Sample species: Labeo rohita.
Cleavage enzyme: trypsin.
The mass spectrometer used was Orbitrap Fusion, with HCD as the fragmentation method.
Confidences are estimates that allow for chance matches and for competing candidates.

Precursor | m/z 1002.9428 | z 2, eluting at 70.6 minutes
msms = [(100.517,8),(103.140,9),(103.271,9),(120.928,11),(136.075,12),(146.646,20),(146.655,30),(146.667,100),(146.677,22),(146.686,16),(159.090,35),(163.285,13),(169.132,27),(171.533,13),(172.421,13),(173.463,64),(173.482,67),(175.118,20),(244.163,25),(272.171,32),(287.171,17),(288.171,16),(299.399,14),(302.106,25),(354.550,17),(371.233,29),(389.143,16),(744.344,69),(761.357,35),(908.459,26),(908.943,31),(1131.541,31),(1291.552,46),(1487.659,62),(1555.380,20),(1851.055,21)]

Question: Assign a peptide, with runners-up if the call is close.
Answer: WDSEPVC(cam)QEITC(cam)EVPR, 0.99

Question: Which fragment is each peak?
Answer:
| m/z | ion |
|---|---|
| 159.090 | immonium W |
| 175.118 | y1 |
| 272.171 | y2 |
| 302.106 | b2 |
| 371.233 | y3 |
| 389.143 | b3 |
| 744.344 | y12²⁺ |
| 761.357 | y6 |
| 1131.541 | y9 |
| 1291.552 | y10 |

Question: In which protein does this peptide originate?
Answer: Complement factor H-like protein (ROHU_017565, A0A498NFR2), residues 193 to 208.